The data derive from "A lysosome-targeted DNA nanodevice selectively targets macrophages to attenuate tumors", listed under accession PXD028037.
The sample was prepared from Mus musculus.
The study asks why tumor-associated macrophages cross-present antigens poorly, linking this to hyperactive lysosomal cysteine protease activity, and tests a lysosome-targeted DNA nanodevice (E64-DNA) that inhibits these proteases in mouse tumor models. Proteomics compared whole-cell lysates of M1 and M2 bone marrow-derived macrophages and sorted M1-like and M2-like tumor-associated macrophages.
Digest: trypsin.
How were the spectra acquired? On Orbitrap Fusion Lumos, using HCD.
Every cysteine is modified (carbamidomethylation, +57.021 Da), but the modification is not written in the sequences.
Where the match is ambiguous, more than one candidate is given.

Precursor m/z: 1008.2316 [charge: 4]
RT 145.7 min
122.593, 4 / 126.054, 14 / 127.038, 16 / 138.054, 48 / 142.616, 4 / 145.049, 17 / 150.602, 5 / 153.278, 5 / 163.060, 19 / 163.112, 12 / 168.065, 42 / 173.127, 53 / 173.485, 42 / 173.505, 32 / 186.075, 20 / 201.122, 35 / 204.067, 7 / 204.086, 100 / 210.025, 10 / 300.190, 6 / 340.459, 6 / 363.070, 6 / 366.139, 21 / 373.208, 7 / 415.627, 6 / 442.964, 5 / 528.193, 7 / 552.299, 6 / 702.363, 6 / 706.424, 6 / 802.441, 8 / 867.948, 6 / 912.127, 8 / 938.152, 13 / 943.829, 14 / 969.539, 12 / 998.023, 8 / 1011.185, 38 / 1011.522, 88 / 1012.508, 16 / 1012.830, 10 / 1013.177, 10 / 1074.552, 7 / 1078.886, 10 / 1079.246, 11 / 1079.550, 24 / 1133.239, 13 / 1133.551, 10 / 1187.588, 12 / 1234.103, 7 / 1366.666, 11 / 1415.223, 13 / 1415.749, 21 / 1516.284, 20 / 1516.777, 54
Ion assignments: -
Leading candidate: no peptide assigned
Observed mass: 4028.897 Da